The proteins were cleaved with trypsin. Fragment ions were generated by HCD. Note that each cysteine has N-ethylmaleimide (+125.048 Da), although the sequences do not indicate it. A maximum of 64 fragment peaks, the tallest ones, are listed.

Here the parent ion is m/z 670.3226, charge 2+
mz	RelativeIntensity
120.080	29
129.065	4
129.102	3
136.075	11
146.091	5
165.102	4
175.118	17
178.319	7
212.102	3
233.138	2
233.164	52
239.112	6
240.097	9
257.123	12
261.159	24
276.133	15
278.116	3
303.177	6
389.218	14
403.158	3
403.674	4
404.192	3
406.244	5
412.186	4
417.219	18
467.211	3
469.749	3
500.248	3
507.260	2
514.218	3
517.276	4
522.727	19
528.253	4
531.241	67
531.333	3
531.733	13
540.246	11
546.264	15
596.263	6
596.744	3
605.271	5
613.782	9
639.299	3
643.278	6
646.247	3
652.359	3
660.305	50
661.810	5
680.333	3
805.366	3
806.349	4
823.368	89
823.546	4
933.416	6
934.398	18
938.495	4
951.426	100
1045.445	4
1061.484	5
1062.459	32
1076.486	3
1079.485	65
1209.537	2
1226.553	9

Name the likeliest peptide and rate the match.
1. LFQQYNENQR [secure, 99%]

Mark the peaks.
951.426: y7; 823.368: y6; 531.241: y8-H2O^2; 1079.485: y8; 233.164: a2; 660.305: y5; 1062.459: y8-NH3; 120.080: F immonium; 261.159: b2; 417.219: y3; 934.398: y7-NH3; 175.118: y1; 276.133: internal-FQ; 546.264: y4; 389.218: b3; 531.733: y8-NH3^2; 257.123: internal-QQ; 540.246: y8^2; 136.075: Y immonium; 1226.553: y9; 613.782: y9^2; 933.416: y7-H2O; 303.177: y2; 643.278: y5-NH3; 1061.484: y8-H2O; 661.810: prec-NH3^2; 605.271: y9-NH3^2; 806.349: y6-NH3; 412.186: y6^2; 528.253: y4-H2O; 403.674: y6-NH3^2; 517.276: b4; 467.211: y7-H2O^2; 404.192: internal-FQQ; 278.116: internal-YN; 500.248: b4-NH3; 680.333: b5; 1209.537: y9-NH3